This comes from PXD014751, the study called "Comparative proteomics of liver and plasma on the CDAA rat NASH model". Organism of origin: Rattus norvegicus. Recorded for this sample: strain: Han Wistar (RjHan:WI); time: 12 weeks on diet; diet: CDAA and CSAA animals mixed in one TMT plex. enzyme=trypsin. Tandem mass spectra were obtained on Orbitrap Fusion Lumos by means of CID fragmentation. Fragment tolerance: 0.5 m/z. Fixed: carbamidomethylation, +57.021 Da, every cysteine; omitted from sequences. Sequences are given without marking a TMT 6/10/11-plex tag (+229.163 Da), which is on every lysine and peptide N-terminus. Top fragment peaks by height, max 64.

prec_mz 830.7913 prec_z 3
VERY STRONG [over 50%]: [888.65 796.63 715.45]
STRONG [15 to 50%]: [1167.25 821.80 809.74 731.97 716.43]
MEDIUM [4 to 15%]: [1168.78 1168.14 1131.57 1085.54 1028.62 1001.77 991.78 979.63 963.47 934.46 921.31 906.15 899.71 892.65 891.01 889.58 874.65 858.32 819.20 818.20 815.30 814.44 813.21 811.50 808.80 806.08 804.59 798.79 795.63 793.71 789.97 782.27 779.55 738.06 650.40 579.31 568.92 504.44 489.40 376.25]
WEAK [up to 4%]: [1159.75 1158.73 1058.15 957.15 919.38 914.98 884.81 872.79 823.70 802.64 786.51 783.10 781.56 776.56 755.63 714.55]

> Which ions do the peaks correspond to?
y1 (376.25), y2 (489.40), y4 (715.45), y6 (899.71), y7 (1028.62), y11++ (921.31), b3 (579.31), b6++ (568.92), b8++ (731.97), b9++ (796.63), b11++ (888.65), b13++ (1001.77), b14++ (1058.15), b4 or b7++ (650.40), y4 13C (716.43)

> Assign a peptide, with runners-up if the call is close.
GYEAKEYYEALPELK
Assignment confidence: 99%
Competing matches: nothing close

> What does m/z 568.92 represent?
m/z: 568.92 | Ion: b6++ | Description: the first 6 residues (GYEAKE), charge 2+